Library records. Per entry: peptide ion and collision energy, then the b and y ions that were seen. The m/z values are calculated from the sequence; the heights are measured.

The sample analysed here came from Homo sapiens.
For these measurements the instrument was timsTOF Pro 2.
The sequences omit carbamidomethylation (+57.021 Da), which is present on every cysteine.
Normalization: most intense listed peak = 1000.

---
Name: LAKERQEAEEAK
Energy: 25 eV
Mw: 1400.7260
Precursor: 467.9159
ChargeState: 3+
mass: [313.223,480.741,528.278,545.262,547.272,592.799,609.310,644.828,804.373,926.505,1089.517]
h: [242,657,859,376,635,753,629,1000,433,478,461]
annotation: ["b3","y8²⁺","b9²⁺","y9²⁺","y5","b10²⁺","y10²⁺","y11²⁺","y7","b8","y9"]

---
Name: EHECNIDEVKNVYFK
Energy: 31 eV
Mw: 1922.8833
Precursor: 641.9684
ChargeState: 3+
mass: [267.109,294.181,392.158,396.151,399.729,457.245,513.785,556.182,627.840,670.225,670.356,684.862,734.330,764.877,783.309,798.451,815.862,829.398,897.519,898.336,1026.562,1027.379,1126.447,1141.589]
h: [521,447,1000,716,710,663,716,416,469,358,358,447,610,463,863,216,221,563,458,111,189,121,295,268]
annotation: ["b2","y2","b6²⁺","b3","y6²⁺","y3","y8²⁺","b4","y10²⁺","b5","y5","y11²⁺","b12²⁺","y12²⁺","b6","y6","b13²⁺","y13²⁺","y7","b7","y8","b8","b9","y9"]

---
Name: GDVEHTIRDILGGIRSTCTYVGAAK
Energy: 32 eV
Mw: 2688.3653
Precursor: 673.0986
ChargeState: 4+
mass: [272.124,289.187,401.167,435.213,454.733,512.246,538.226,568.788,608.340,625.330,639.273,653.841,720.867,777.409,869.419,891.464,1041.523,1123.055,1136.569,1201.100,1236.619]
h: [322,536,518,1000,738,923,417,607,345,738,494,518,440,887,315,470,512,714,428,804,292]
annotation: ["b3","y3","b4","y8²⁺","b8²⁺","b9²⁺","b5","b10²⁺","y6","b11²⁺","b6","b12²⁺","y14²⁺","y15²⁺","y8","y17²⁺","b19²⁺","b20²⁺","b10","b22²⁺","b23²⁺"]

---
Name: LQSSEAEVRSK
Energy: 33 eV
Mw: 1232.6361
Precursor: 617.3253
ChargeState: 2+
mass: [489.314,618.357,689.394,818.437,905.469,992.501,1000.506]
h: [438,111,265,354,398,1000,314]
annotation: ["y4","y5","y6","y7","y8","y9","b9"]

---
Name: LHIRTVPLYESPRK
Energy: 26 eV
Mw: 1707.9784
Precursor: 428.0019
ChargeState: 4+
mass: [251.150,360.729,390.206,400.267,465.798,487.299,495.274,616.341,621.383,673.383,720.452,779.405,817.504,892.489,930.588]
h: [608,811,1000,490,993,636,63,581,727,594,497,552,343,615,573]
annotation: ["b2","b6²⁺","y6²⁺","y3","b8²⁺","y4","y8²⁺","y5","b5","y11²⁺","b6","y6","b7","y7","b8"]

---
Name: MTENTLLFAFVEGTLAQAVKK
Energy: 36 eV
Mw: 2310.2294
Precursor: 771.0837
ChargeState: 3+
mass: [445.313,476.181,522.806,577.229,681.393,754.927,757.493,858.541,915.562,918.535,975.557,1040.078,1044.605,1090.602,1143.673,1168.571,1290.742,1361.779,1508.847,1621.931]
h: [1000,561,785,655,629,1000,552,785,698,793,681,948,569,509,466,78,535,715,569,388]
annotation: ["y4","b4","y10²⁺","b5","y13²⁺","y14²⁺","y7","y8","y9","y17²⁺","y18²⁺","y19²⁺","y10","y20²⁺","y11","b10","y12","y13","y14","y15"]

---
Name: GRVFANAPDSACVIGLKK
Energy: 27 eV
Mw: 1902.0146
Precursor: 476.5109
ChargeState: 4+
mass: [275.208,313.198,323.177,358.696,388.292,407.222,445.313,460.267,488.286,531.304,545.800,558.397,594.326,645.347,657.466,716.384,722.385,817.496,888.534,975.566,1090.593,1187.645]
h: [414,422,630,478,502,410,249,325,643,779,610,514,759,1000,265,213,374,157,486,257,205,153]
annotation: ["y2","b3","b6²⁺","b7²⁺","y3","b8²⁺","y4","b4","y9²⁺","b5","y10²⁺","y5","y11²⁺","b6","y6","b7","y14²⁺","y7","y8","y9","y10","y11"]

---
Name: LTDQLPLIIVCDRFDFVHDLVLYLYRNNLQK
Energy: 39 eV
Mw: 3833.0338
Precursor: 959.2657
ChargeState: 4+
mass: [330.166,388.255,458.225,571.309,781.445,894.529,935.506,1048.590,1149.583,1324.737]
h: [385,354,281,1000,398,177,369,108,301,165]
annotation: ["b3","y3","b4","b5","b7","b8","y7","y8","b19²⁺","y10"]

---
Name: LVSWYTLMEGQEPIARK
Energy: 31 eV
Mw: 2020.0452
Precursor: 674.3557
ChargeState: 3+
mass: [357.219,374.251,487.335,584.388,636.342,686.866,713.430,750.382,768.398,841.489,861.438,898.510,904.954,954.488,994.507,1027.553,1158.594,1372.725]
h: [211,266,375,270,322,332,299,161,855,319,201,401,1000,401,115,132,299,36]
annotation: ["y6²⁺","y3","y4","y5","y11²⁺","y12²⁺","y6","b6","y13²⁺","y7","y14²⁺","y8","y15²⁺","y16²⁺","b8","y9","y10","y12"]